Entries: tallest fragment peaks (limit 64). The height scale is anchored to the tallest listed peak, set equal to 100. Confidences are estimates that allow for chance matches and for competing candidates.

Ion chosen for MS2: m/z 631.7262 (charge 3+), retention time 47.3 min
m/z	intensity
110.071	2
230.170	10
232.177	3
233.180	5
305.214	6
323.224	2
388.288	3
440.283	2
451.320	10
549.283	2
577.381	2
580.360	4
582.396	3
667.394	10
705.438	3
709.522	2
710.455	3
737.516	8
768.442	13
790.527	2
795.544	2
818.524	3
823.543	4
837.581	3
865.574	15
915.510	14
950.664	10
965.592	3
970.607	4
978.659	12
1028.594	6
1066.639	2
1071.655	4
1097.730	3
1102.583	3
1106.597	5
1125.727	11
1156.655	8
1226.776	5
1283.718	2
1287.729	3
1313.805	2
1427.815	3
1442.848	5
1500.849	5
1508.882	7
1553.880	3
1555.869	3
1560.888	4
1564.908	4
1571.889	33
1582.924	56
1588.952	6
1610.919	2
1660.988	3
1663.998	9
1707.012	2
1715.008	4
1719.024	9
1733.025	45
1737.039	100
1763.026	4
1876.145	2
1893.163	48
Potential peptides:
1) (tmtpro)-K(tmtpro)QIFTSEK(tmtpro) (almost certain)
Cleavages seen: 7 of 7
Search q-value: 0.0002
Organism: Rattus norvegicus
Order not fixed by the main ion series: none
Annotation:
1893.163	p
865.574	b2
915.510	y5
768.442	y4
978.659	b3
1125.727	b4
667.394	y3
451.320	y1
950.664	a3
737.516	b1
1156.655	y7
305.214	whole tag
1028.594	y6
1442.848	b7
1226.776	b5
580.360	y2
1097.730	a4
837.581	a2
709.522	a1
1313.805	b6

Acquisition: Derived from Rattus norvegicus. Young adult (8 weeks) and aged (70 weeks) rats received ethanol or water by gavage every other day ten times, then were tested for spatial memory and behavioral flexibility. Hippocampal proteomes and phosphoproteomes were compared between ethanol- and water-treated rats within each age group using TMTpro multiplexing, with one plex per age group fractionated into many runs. Sample details: material: hippocampus; time: young adult (8 weeks old at start); tmt mix: ethanol gavage and water gavage rats; fraction: 17. enzyme=trypsin. Instrument | Q Exactive HF.